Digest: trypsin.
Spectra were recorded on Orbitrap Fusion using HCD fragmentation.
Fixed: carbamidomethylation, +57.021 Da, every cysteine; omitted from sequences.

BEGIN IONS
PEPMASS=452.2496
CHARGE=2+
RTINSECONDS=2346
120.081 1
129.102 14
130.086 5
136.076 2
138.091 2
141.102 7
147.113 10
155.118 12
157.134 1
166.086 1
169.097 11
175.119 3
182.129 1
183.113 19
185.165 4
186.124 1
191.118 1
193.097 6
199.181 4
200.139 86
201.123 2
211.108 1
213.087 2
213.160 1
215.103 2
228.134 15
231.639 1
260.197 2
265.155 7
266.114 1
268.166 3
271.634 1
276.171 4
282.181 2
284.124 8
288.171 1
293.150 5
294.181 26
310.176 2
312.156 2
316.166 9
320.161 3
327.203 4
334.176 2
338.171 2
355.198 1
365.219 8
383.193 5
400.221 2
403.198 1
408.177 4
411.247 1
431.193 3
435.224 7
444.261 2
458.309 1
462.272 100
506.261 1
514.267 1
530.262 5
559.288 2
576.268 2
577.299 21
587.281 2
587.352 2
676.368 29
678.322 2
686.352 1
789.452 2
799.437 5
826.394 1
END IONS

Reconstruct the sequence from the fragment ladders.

Precursor at m/z 452.2496 and 2+, hence neutral mass 902.485 Da.

Here is the y series, read from the C-terminus and starting from water plus a proton (19.018):
y1 147.113: +128.095 = K
y2 294.181: +147.068 = F
y3 365.219: +71.038 = A
y4 462.272: +97.053 = P
y5 577.299: +115.027 = D
y6 676.368: +99.069 = V
y7 789.452: +113.084 = L/I
Delta (MH+ - last y): 114.04 = N

Starting from a proton (1.007), the b series reads from the N-terminus:
b2 228.134: +227.127 = maybe A + R, or L/I + N, or Q + V; order not shown
b3 327.203: +99.069 = V

NLVDPAFK, calculated mass 902.486 Da, is the peptide that was matched. Note that the steps do not separate L from I.

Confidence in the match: secure, 99%
Assigned peaks:
120.081 → immonium F
129.102 → y1-18
130.086 → y1-17
141.102 → int(PA-28)
147.113 → y1
169.097 → int(PA)
185.165 → int(LV-28)
200.139 → a2
211.108 → b2-17
213.087 → int(DP)
213.160 → int(LV)
215.103 → int(VD)
228.134 → b2
231.639 → y4^2
276.171 → y2-18
284.124 → int(DPA)
294.181 → y2
310.176 → b3-17
312.156 → int(VDP)
316.166 → int(PAF)
327.203 → b3
365.219 → y3
383.193 → int(VDPA)
431.193 → int(DPAF)
444.261 → y4-18
462.272 → y4
559.288 → y5-18
577.299 → y5
676.368 → y6
789.452 → y7